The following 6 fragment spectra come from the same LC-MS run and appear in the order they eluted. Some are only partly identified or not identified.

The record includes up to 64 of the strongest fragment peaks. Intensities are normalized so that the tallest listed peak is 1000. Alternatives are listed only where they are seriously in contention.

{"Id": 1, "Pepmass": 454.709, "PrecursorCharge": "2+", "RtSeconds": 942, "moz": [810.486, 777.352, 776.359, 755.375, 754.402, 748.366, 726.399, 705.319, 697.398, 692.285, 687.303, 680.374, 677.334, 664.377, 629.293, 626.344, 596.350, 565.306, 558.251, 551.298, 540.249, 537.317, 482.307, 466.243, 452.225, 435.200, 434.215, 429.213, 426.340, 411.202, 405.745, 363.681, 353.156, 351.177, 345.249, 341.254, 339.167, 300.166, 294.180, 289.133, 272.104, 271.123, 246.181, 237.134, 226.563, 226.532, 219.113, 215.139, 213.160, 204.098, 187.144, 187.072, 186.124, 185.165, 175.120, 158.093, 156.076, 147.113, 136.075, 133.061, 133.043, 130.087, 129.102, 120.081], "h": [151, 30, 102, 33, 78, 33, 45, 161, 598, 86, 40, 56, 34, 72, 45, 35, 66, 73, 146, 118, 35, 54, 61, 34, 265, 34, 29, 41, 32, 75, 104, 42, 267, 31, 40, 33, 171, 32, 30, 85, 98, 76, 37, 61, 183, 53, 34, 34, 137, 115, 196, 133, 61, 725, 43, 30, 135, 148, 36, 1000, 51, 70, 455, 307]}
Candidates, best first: {"GGGKEEFAN": "confident"}
Fragment annotation: 120.08 -> imm(F) | 133.06 -> y1 | 187.07 -> y2-NH3 | 204.10 -> y2 | 300.17 -> b4 | 411.20 -> b5-H2O | 429.21 -> b5 | 558.25 -> b6 | 687.30 -> b7-H2O | 705.32 -> b7 | 748.37 -> a8 | 776.36 -> b8

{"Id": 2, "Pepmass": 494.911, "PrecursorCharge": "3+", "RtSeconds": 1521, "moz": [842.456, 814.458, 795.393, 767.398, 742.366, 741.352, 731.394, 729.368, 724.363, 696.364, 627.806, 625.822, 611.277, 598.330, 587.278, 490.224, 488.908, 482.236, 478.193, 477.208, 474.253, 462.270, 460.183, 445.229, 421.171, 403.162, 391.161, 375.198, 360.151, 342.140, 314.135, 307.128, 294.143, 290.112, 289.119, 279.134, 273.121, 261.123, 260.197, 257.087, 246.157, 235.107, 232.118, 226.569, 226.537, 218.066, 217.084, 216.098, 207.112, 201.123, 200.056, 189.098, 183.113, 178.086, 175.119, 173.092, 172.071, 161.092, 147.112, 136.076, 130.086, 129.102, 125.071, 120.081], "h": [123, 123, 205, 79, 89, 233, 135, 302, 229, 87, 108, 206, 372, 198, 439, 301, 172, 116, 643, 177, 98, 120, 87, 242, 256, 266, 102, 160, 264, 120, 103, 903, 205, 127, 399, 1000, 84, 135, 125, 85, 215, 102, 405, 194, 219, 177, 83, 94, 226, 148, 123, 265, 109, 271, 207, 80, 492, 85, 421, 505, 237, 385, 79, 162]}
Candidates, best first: {"EVDREIAT[Dehydrated]PDEAR": "likely", "EVD[Dehydrated]REIATPDEAR": "unlikely"}
These differ only in where the modification sits.
Fragment annotation, assuming the first: 175.12 -> y1 | 201.12 -> a2 | 246.16 -> y2 | 294.14 -> y5++ | 375.20 -> y3 | 482.24 -> b4-H2O | 488.91 -> parent-H2O+++ | 490.22 -> y4 | 587.28 -> y5 | 611.28 -> b5-H2O | 627.81 -> y11++ | 724.36 -> b6-H2O | 741.35 -> y7 | 742.37 -> b6 | 795.39 -> b7-H2O

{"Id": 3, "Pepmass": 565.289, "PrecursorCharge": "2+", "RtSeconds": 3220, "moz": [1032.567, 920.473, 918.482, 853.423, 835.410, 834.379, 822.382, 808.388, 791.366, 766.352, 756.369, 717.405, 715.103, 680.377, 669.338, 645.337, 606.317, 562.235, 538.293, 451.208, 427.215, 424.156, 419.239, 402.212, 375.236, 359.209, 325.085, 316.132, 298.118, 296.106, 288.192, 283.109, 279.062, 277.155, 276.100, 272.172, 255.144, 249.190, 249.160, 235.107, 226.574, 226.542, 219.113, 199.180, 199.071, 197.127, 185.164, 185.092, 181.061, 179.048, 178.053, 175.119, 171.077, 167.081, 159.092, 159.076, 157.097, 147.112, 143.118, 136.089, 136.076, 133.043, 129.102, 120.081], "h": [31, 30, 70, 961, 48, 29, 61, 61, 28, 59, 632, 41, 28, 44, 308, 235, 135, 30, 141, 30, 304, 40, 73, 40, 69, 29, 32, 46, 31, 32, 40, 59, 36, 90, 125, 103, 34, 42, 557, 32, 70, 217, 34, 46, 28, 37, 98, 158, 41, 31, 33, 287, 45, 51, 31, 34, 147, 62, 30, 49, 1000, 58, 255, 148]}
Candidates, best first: {"LYPSMYTVR": "confident"}
Fragment annotation: 136.08 -> imm(Y) | 157.10 -> int. PS-CO | 167.08 -> int. PS-H2O | 175.12 -> y1 | 185.09 -> int. PS | 249.16 -> a2 | 277.16 -> b2 | 316.13 -> int. PSM | 375.24 -> y3 | 427.22 -> y7++ | 538.29 -> y4 | 669.34 -> y5 | 756.37 -> y6 | 835.41 -> y7-H2O | 853.42 -> y7

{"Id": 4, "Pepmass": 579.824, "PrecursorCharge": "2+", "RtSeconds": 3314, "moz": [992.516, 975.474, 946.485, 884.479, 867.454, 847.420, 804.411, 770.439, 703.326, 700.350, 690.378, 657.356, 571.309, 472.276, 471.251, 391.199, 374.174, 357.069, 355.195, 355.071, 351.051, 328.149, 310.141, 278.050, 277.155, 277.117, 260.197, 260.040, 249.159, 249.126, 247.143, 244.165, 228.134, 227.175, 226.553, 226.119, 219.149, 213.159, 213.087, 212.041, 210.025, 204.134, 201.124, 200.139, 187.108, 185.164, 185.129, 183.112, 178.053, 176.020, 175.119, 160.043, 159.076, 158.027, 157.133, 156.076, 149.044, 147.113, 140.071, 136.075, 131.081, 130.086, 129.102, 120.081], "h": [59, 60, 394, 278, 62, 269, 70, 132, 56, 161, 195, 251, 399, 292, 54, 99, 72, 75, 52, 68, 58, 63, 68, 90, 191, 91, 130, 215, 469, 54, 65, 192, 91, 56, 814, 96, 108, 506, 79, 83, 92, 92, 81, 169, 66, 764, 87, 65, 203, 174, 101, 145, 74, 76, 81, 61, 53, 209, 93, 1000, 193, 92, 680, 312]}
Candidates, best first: {"VIVFEPTEPK": "confident"}
Fragment annotation: 120.08 -> imm(F) | 129.10 -> y1-H2O | 130.09 -> y1-NH3 | 147.11 -> y1 | 185.16 -> a2 | 213.16 -> b2 | 244.17 -> y2 | 277.16 -> y5-H2O++ | 310.14 -> int. EPT-H2O | 328.15 -> int. EPT | 355.20 -> y3-H2O | 571.31 -> y5 | 700.35 -> y6 | 847.42 -> y7 | 946.49 -> y8

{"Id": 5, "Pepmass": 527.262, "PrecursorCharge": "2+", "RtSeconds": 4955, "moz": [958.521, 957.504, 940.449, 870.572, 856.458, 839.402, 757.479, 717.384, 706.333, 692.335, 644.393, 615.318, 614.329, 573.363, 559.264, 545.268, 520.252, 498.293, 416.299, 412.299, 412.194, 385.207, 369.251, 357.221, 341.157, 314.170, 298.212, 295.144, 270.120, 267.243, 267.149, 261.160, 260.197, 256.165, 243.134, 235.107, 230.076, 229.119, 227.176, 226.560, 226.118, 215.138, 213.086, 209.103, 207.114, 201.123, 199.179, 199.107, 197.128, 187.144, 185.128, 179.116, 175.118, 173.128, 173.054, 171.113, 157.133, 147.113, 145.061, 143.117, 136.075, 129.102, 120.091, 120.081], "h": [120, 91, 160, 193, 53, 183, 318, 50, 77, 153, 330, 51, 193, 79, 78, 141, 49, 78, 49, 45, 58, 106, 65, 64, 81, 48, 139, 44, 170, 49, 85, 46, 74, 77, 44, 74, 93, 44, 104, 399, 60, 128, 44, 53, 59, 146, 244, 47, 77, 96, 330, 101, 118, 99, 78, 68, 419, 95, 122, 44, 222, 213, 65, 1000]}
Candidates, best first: {"LSFFFAAHN": "probable"}
Fragment annotation: 120.08 -> imm(F) | 173.13 -> a2 | 201.12 -> b2 | 270.12 -> y2 | 341.16 -> y3 | 412.19 -> y4 | 559.26 -> y5 | 706.33 -> y6

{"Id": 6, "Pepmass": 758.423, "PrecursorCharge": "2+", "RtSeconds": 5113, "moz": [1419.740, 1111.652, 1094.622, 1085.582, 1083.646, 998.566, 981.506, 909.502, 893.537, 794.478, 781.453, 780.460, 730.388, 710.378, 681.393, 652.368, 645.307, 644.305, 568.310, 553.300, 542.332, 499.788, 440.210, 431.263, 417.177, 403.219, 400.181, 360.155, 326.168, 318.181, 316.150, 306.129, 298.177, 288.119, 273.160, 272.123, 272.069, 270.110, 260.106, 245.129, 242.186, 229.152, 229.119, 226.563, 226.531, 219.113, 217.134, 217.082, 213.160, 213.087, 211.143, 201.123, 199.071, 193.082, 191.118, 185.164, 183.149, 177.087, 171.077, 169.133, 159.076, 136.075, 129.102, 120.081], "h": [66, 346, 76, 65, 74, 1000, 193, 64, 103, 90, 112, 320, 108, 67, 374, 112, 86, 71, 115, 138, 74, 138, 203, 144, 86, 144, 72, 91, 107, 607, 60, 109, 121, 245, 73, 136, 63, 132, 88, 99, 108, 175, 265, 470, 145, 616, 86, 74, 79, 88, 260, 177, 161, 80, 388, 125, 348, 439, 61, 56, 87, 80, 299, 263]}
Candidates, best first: {"AFVIKPINDIVESA": "confident"}
Fragment annotation: 120.08 -> imm(F) | 159.08 -> y2-H2O | 177.09 -> y2 | 183.15 -> int. PI-CO | 185.16 -> int. VI-CO | 191.12 -> a2 | 199.07 -> int. ES-H2O | 201.12 -> int. DI-CO | 211.14 -> int. PI | 213.16 -> int. VI | 217.08 -> int. ES | 219.11 -> b2 | 229.12 -> int. DI | 242.19 -> int. IK | 288.12 -> y3-H2O | 306.13 -> y3 | 316.15 -> int. VES | 318.18 -> b3 | 431.26 -> b4 | 440.21 -> int. PIND | 499.79 -> b9++ | 542.33 -> b5-NH3 | 553.30 -> int. PINDI | 652.37 -> int. PINDIV | 998.57 -> b9 | 1085.58 -> y10 | 1094.62 -> b10-NH3 | 1111.65 -> b10

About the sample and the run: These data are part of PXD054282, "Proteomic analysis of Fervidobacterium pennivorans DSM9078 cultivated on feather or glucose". The material is from Fervidobacterium pennivorans DSM 9078. Sample details: strain: DSM 9078; genome: CP003260. Digested with trypsin. The experiment used Orbitrap Exploris 480 as its mass spectrometer.